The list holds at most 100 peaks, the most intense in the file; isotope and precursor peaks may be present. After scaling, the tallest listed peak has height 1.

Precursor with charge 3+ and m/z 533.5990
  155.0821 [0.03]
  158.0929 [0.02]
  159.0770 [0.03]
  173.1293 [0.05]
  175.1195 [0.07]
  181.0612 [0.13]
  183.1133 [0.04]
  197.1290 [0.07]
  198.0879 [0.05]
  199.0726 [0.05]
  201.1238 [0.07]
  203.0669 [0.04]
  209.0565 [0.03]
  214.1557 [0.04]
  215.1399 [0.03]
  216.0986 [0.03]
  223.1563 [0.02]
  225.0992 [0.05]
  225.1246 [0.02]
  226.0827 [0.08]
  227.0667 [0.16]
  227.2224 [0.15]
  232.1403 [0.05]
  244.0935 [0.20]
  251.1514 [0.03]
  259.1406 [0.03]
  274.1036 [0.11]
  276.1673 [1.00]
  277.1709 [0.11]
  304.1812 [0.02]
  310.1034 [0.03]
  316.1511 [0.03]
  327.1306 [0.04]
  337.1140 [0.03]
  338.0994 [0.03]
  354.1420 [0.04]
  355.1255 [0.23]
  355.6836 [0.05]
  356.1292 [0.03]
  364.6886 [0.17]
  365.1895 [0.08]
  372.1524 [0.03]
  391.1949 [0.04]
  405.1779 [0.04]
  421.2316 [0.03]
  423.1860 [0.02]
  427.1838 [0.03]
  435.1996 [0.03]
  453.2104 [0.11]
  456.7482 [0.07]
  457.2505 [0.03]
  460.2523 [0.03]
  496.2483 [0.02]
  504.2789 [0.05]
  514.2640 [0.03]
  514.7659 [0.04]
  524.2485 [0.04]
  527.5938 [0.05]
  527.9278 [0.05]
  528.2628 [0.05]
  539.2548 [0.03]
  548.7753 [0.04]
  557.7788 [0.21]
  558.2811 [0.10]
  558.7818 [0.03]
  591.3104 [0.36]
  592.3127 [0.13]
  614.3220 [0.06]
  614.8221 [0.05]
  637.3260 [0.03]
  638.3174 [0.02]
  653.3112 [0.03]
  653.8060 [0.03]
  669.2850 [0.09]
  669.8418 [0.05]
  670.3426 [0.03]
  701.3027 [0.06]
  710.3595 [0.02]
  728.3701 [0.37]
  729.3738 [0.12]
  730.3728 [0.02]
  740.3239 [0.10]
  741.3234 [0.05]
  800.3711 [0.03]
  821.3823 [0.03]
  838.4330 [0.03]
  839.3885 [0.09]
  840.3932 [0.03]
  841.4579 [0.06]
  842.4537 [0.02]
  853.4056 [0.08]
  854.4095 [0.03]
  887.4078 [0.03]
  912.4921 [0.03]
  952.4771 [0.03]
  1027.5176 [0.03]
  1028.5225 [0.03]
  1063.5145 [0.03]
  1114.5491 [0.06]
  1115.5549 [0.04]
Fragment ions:
158.0929  y1-17
173.1293  int. LS-28
175.1195  y1
183.1133  int. LS-18
201.1238  int. LS
203.0669  int. SD
216.0986  a2
223.1563  int. LH-28
225.0992  int. HS
226.0827  b2-18
227.0667  b2-17
244.0935  b2
251.1514  int. LH
259.1406  y2-17
274.1036  int. SDA
276.1673  y2
277.1709  y2 isotope
316.1511  int. LSD
354.1420  b3-18
355.1255  b3-17
355.6836  y6-18^2+
356.1292  b3-17 isotope
364.6886  y6^2+
365.1895  y6^2+ isotope
372.1524  b3
391.1949  y3
421.2316  y7^2+
453.2104  int. HSLD
456.7482  y8^2+
457.2505  y8^2+ isotope
504.2789  y4
514.2640  y9^2+
514.7659  y9^2+ isotope
527.5938  precursor-18^3+
527.9278  precursor-18^3+ isotope
528.2628  precursor-18^3+ 2nd isotope
539.2548  b10-18^2+
548.7753  y10-18^2+
557.7788  y10^2+
558.2811  y10^2+ isotope
558.7818  y10^2+ 2nd isotope
591.3104  y5
592.3127  y5 isotope
614.3220  y11^2+
614.8221  y11^2+ isotope
653.3112  b12-18^2+
669.2850  b6-18
669.8418  y12-17^2+
670.3426  y12-17^2+ isotope
710.3595  y6-18
728.3701  y6
729.3738  y6 isotope
730.3728  y6 2nd isotope
740.3239  b7-18
741.3234  b7-18 isotope
841.4579  y7
842.4537  y7 isotope
853.4056  b8-18
854.4095  b8-18 isotope
912.4921  y8
1027.5176  y9
1028.5225  y9 isotope
1114.5491  y10
1115.5549  y10 isotope
ID: QDQLSDALHSLDTR - confident
Elemental formula: C65H107N21O26
Calculated mass: 1597.7696 Da
Precursor mass error: +3.5 ppm
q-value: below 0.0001
Order taken from the database: Q1-D2

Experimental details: Species: Danio rerio. Proteins were proteolysed with trypsin. Fragmented by HCD.